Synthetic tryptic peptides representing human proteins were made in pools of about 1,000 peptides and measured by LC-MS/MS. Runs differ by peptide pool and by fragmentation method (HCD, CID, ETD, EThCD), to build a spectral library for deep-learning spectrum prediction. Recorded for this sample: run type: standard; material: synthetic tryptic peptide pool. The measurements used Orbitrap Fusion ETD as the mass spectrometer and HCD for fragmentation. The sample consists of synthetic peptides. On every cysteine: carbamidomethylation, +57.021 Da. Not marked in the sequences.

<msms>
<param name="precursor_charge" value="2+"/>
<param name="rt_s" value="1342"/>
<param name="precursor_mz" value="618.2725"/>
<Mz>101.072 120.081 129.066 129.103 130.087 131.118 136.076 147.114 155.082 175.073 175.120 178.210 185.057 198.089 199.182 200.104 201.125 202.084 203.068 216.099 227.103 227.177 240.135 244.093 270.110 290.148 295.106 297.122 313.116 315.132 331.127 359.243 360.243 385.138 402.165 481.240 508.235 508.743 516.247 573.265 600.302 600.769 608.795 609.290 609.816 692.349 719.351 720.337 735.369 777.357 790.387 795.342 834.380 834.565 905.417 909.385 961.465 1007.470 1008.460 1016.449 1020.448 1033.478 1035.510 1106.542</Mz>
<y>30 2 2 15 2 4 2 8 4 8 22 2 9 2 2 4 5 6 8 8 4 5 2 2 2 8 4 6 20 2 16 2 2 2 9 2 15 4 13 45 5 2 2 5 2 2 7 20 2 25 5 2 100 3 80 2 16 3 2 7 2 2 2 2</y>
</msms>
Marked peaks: 175.120 = y1+ +R | 290.148 = y2+ +D | 516.247 = y4+ +PE | 573.265 = y5+ +G | 720.337 = y6+ +F | 777.357 = y7+ +G | 834.380 = y8+ +G | 905.417 = y9+ +A | 1020.448 = y10+ +D | 216.099 = b2+ +SQ | 331.127 = b3+ +D | 402.165 = b4+ +A | 198.089 = b2-H2O+ | 313.116 = b3-H2O+ | 385.138 = b4-NH3+ | 129.066 = int AG | 155.082 = int GP | 227.103 = int PE | 244.093 = int QD | 315.132 = int QDA | 101.072 = Q immonium | 120.081 = F immonium
What it could be: {"SQDAGGFGPEDR": 0.99}
PTMs: none; Chemical formula: C50H74N16O21; Precursor mass error: +7.3 ppm; Bond coverage: 9 of 11; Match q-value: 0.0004; Stretches of unproven order: S1-Q2, P9-E10